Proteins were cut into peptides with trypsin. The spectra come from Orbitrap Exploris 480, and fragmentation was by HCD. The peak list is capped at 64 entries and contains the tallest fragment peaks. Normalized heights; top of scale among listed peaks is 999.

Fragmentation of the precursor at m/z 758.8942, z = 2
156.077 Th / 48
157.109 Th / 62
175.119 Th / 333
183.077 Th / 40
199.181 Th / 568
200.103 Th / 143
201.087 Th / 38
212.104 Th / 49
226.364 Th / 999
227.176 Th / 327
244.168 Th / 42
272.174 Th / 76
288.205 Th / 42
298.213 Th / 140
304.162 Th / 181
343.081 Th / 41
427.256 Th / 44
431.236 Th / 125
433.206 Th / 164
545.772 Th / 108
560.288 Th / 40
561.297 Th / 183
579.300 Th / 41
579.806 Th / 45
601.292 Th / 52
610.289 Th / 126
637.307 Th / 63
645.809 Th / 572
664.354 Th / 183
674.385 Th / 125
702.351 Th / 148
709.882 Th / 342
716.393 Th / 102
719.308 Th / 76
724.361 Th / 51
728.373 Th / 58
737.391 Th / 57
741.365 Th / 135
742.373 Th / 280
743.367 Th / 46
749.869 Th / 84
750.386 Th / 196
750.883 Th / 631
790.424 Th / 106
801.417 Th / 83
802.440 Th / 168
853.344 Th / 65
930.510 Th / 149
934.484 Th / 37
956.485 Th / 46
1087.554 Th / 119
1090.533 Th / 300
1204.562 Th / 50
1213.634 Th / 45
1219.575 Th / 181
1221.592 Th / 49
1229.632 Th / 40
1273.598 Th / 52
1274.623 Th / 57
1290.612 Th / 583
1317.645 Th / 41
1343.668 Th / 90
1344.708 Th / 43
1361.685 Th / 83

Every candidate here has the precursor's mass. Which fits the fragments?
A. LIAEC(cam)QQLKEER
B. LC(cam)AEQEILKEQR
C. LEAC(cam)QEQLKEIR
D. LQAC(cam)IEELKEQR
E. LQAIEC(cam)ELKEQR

A, sequence LIAEC(cam)QQLKEER. Tally of matched b and y ions: 19 for A, 2 for B, 3 for C, 3 for D and 3 for E.

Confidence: confident
Labelled peaks:
ion	m/z
y1-H2O	157.109
y1	175.119
int(AE-H2O)	183.077
a2	199.181
int(AE)	201.087
b2	227.176
b3	298.213
y2	304.162
b4	427.256
y3	433.206
y8 2+	545.772
y4	561.297
y9 2+	610.289
y10 2+	645.809
y5	674.385
y11 2+	702.351
precursor-NH3 2+	750.386
y6	802.440
y7	930.510
b8	956.485
y8	1090.533
b10	1213.634
y9	1219.575
y10	1290.612